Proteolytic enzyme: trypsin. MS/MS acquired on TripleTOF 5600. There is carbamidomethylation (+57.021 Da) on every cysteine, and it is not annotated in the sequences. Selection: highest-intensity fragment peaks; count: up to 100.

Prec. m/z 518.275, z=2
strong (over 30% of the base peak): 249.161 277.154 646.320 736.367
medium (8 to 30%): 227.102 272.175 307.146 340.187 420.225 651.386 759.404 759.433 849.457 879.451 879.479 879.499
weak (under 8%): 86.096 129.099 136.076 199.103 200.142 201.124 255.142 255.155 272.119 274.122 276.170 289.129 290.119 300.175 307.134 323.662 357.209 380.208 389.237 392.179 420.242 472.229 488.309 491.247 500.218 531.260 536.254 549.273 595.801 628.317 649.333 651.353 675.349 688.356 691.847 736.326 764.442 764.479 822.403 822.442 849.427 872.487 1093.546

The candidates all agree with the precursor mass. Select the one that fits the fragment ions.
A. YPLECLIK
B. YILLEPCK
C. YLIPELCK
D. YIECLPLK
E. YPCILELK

Selected: C, YLIPELCK.

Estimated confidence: almost certain
Annotated peaks:
  307.146 y2
  420.225 y3
  549.273 y4
  646.320 y5
  323.662 y5 2+
  759.404 y6
  380.208 y6 2+
  872.487 y7
  277.154 b2
  289.129 y2-H2O
  290.119 y2-NH3
  531.260 y4-H2O
  628.317 y5-H2O
  249.161 a2
  227.102 int. PE
  274.122 int. LC
  340.187 int. IPE
  500.218 int. PELC
  86.096 immonium L/I
  136.076 immonium Y